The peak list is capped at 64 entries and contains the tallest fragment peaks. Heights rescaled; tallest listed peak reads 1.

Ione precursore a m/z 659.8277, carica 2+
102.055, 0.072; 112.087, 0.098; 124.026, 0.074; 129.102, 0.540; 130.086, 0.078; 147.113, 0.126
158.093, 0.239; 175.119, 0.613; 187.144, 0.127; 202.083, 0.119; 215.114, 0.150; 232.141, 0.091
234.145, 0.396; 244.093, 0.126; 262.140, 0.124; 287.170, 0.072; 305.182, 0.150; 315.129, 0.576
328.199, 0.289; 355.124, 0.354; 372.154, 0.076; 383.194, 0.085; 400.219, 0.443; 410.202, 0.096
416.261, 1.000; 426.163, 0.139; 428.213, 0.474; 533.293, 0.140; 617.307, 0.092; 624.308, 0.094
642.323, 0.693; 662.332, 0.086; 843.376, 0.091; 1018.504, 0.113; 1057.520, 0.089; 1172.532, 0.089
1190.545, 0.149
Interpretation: KGDNEIEGLTDK
P(correct): 90%
PTMs: none
Theoretical neutral mass: 1317.6412 Da
Explained intensity: 20%
Species: Plasmodium berghei
Measured neutral mass: 1317.641 Da
Peak assignments:
102.055, 0.072 [imm E]; 112.087, 0.098 [unknown]; 124.026, 0.074 [unknown]; 129.102, 0.540 [y1-H2O]; 130.086, 0.078 [y1-NH3]; 147.113, 0.126 [y1]
158.093, 0.239 [unknown]; 175.119, 0.613 [unknown]; 187.144, 0.127 [unknown]; 202.083, 0.119 [unknown]; 215.114, 0.150 [unknown]; 232.141, 0.091 [unknown]
234.145, 0.396 [unknown]; 244.093, 0.126 [unknown]; 262.140, 0.124 [y2]; 287.170, 0.072 [unknown]; 305.182, 0.150 [unknown]; 315.129, 0.576 [unknown]
328.199, 0.289 [unknown]; 355.124, 0.354 [unknown]; 372.154, 0.076 [unknown]; 383.194, 0.085 [unknown]; 400.219, 0.443 [unknown]; 410.202, 0.096 [unknown]
416.261, 1.000 [unknown]; 426.163, 0.139 [unknown]; 428.213, 0.474 [unknown]; 533.293, 0.140 [y5]; 617.307, 0.092 [unknown]; 624.308, 0.094 [unknown]
642.323, 0.693 [unknown]; 662.332, 0.086 [y6]; 843.376, 0.091 [b8]; 1018.504, 0.113 [y9]; 1057.520, 0.089 [b10]; 1172.532, 0.089 [b11]
1190.545, 0.149 [y11]

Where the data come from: Proteins were proteolysed with trypsin. MS/MS acquired on Q Exactive Plus.